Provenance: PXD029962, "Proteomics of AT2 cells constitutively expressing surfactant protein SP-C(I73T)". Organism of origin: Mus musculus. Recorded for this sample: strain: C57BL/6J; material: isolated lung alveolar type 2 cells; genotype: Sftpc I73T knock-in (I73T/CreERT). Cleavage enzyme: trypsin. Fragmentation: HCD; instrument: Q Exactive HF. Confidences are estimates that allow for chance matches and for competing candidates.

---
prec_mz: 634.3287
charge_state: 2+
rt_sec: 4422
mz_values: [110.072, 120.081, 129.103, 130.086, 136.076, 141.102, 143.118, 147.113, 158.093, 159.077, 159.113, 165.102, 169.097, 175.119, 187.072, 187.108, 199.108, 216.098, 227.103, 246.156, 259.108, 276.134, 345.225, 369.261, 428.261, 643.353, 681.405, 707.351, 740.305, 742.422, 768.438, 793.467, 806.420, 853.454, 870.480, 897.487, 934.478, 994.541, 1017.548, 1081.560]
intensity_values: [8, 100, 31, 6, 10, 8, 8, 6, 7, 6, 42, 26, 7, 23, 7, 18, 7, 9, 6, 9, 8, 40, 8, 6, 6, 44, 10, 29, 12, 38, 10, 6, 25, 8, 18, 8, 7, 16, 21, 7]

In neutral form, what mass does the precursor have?
It is 1266.643 Da, since (m/z − 1.00728) × 2 gives that value.

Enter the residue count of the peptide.
The peptide has 11 residues.

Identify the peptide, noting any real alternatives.
1. SVFQVSQM[Oxidation]VAR 99%

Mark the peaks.
175.12 → y1 +R
246.16 → y2 +A
345.23 → y3 +V
707.35 → y6 +SQM[Oxidation]
806.42 → y7 +V
934.48 → y8 +Q
187.11 → b2 +SV
158.09 → y1-NH3
428.26 → y4-CH4SO
643.35 → y6-CH4SO
742.42 → y7-CH4SO
870.48 → y8-CH4SO
1017.55 → y9-CH4SO
169.10 → b2-H2O
159.11 → a2
216.10 → SQ internal
276.13 → FQ internal
120.08 → immonium F

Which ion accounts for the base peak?
m/z: 120.081 | Ion: immonium F | Description: the immonium ion of phenylalanine